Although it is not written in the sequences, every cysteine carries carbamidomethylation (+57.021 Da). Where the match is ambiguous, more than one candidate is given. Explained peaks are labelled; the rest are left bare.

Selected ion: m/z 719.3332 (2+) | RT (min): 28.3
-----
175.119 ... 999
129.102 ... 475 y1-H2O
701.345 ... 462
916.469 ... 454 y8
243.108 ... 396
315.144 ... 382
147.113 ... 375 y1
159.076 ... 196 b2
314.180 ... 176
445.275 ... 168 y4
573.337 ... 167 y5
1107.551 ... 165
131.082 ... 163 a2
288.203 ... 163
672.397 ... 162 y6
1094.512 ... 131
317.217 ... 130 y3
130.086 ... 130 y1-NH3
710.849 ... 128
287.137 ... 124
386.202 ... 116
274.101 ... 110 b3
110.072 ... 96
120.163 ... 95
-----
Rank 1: SADTM[Oxidation]DEVQQGLK - 0.99
Modifications: oxidation on M5; Calculated monoisotopic mass: 1436.6453 Da; Error: +4.5 ppm; Matched intensity: 42%; Cleavages seen: 8 of 12; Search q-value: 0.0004; Protein: L-lactate dehydrogenase (100118743, A0A7M7G2H1); Taxon: Nasonia vitripennis; Measured neutral mass: 1436.652 Da; Order not shown by the fragments: S1-A2, T4-M5, D6-E7, G11-L12

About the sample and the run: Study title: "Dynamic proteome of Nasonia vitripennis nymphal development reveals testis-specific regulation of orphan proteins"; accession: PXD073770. Sample source (organism): Nasonia vitripennis. Peptides were generated by digestion with trypsin. The experiment used Q Exactive HF as its mass spectrometer.